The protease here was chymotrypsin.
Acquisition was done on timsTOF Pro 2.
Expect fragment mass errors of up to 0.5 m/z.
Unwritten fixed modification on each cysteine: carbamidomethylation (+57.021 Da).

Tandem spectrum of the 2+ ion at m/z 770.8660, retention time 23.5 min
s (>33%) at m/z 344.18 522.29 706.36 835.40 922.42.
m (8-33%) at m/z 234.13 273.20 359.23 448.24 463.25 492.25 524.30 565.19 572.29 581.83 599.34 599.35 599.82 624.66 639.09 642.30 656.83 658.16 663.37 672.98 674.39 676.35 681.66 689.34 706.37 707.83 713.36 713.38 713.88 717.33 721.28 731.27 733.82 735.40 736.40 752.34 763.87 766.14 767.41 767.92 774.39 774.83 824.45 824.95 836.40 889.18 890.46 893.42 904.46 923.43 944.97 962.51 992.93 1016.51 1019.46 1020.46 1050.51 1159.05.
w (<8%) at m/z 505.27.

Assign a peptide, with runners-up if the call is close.
DLDFKSPTDPSRY - 99%

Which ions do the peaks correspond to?
522.29: y4 | 835.40: y7 | 922.42: y8 | 1050.51: y9 | 599.35: y10^2+ | 656.83: y11^2+ | 713.36: y12^2+ | 344.18: b3 | 706.36: b6 | 904.46: b8 | 1019.46: b9 | 505.27: y4-17 | 721.28: y6-17 | 689.34: b6-17 | 463.25: a4 | 836.40: y7 iso1 | 923.43: y8 iso1 | 1020.46: b9 iso1

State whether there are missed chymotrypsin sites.
The count is 2, after L2 and F4.

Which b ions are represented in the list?
b3, b6, b8 and b9.

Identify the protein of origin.
Gamma-enolase (ENO2, P09104), residues 258 to 270.

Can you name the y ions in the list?
y4, y7, y8, y9, y10, y11 and y12.